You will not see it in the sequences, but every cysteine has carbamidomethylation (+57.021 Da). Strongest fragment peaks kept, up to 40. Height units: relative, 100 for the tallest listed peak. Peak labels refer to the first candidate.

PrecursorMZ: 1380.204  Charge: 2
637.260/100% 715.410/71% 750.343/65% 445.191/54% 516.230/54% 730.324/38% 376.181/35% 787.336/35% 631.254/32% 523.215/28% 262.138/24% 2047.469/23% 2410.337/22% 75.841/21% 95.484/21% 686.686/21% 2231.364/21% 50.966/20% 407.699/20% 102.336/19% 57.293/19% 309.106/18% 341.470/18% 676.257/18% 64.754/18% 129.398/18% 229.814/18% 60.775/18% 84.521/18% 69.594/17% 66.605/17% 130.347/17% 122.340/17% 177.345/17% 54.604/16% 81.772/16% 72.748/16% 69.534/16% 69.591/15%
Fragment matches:
y2: 262.138
y3: 376.181
y4: 523.215
y5: 637.260
y6: 750.343
b4: 445.191
b5: 516.230
b6: 631.254
b7: 730.324
b8: 787.336
Assignment: [Acetyl]-SSDLADVGLIGLAVMGQNLILNM[Oxidation]NDK - probable
PTMs: acetylation on the N-terminus and oxidation on M23 | Chemical formula: C117H199N31O41S2 | Calculated monoisotopic mass: 2758.3881 Da | Explained intensity: 44% | Backbone bonds with an ion: 10 of 25 | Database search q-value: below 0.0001 | Neutral mass: 2758.393 Da

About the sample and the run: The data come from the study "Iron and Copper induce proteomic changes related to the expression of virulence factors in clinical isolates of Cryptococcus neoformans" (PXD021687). The origin of the sample is Cryptococcus neoformans VNI. Sample conditions: strain: clinical isolate 2807 (VNI); material: cytoplasmic protein extract of yeast cells; medium: minimal medium. The proteins had been digested by trypsin. The data come from Q Exactive HF.